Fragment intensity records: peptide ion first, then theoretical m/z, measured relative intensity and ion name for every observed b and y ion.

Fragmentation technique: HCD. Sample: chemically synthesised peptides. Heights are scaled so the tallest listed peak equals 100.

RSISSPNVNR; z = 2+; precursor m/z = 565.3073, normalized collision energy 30
175.119: 100 y1
244.140: 10 b2
289.162: 6 y2
300.167: 3 y5^2
357.224: 7 b3
371.696: 12 b7^2
421.230: 6 b8^2
444.257: 5 b4
531.289: 52 b5
599.326: 21 y5
686.358: 5 y6
742.384: 51 b7
773.390: 34 y7
841.453: 42 b8
886.474: 24 y8
955.496: 78 b9
973.506: 96 y9

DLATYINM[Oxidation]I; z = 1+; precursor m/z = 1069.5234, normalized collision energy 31
229.118: 46 b2
279.137: 75 y2
300.155: 52 b3
393.180: 100 y3
401.203: 53 b4
506.264: 33 y4
564.266: 57 b5

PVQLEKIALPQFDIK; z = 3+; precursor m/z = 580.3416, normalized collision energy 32
147.113: 16 y1
197.128: 28 b2
260.197: 41 y2
325.187: 28 b3
348.208: 2 b6^2
374.205: 25 y6^2
375.224: 6 y3
404.750: 9 b7^2
430.747: 3 y7^2
438.271: 11 b4
440.269: 13 b8^2
496.811: 3 b9^2
522.292: 12 y4
567.314: 20 b5
586.856: 4 y10^2
650.351: 6 y5
651.377: 5 y11^2
695.409: 13 b6
707.919: 4 y12^2
740.414: 2 b13^2
747.404: 100 y6
771.948: 15 y13^2
808.493: 8 b7
821.482: 10 y14^2
860.488: 16 y7
879.530: 14 b8
931.525: 27 y8
992.614: 10 b9
1044.609: 9 y9
1172.704: 2 y10
1414.830: 1 y12